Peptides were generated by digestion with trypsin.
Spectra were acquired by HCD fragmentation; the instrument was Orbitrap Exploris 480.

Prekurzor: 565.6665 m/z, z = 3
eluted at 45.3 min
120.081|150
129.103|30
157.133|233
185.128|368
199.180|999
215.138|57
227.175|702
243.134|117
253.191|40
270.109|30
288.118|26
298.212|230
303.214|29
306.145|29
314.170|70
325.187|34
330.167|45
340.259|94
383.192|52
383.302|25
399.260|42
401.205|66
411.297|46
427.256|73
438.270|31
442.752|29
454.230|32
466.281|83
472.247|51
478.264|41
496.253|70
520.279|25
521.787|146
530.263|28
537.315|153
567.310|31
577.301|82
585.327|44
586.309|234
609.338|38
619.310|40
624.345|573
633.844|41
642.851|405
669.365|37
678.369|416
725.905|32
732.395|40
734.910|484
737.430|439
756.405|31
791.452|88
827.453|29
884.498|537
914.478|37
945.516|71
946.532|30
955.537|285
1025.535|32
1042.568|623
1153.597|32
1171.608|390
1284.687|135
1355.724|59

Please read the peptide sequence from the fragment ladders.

With a charge of 3+, the precursor at m/z 565.6665 amounts to 1693.978 Da as a neutral molecule.

y ladder (C-terminus first), start = water + proton (19.018):
y2 303.214: +284.196 = possibly K + R
y3 466.281: +163.067 = Y
y4 537.315: +71.034 = A
y5 624.345: +87.030 = S
y6 737.430: +113.085 = L/I
y7 884.498: +147.068 = F
y8 955.537: +71.039 = A
y9 1042.568: +87.031 = S
y10 1171.608: +129.040 = E
y11 1284.687: +113.079 = L/I
y12 1355.724: +71.037 = A
Subtracting the last y ion from MH+: 339.26 = a gap, left open

The b ions, taken from the N-terminus, build up from a proton (1.007):
b2 227.175: +226.168 = maybe L/I + L/I
b3 340.259: +113.084 = L/I
b4 411.297: +71.038 = A

So far the sequence reads <gap 226.168>LALESAFLSAY<gap 284.196>, with masses in place of the unread parts. Any L could be I.

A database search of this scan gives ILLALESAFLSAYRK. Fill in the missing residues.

Gap 226.168 -> IL (226.168)
Gap 284.196 -> RK (284.196)
Calculated mass 1693.977 Da; observed 1693.978 Da.

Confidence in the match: confident, 99%
Labelled peaks: imm F at 120.081, y1-H2O at 129.103, internal LA-CO at 157.133, internal LA at 185.128, a2 at 199.180, internal LE-CO at 215.138, b2 at 227.175, internal LE at 243.134, internal ESA-H2O at 270.109, internal ESA at 288.118, internal LLA at 298.212, y2 at 303.214, internal SAF at 306.145, internal ALE at 314.170, internal LES at 330.167, b3 at 340.259, a4 at 383.302, internal ALES at 401.205, b4 at 411.297, internal LALE at 427.256, y7++ at 442.752, y3 at 466.281, y9++ at 521.787, y4 at 537.315, y10-H2O++ at 577.301, y10++ at 586.309, y5 at 624.345, y11-H2O++ at 633.844, y11++ at 642.851, y12-H2O++ at 669.365, y12++ at 678.369, y13-H2O++ at 725.905, y13++ at 734.910, y6 at 737.430, y14++ at 791.452, y7 at 884.498, y8 at 955.537, y9-NH3 at 1025.535, y9 at 1042.568, y10-H2O at 1153.597, y10 at 1171.608, y11 at 1284.687, y12 at 1355.724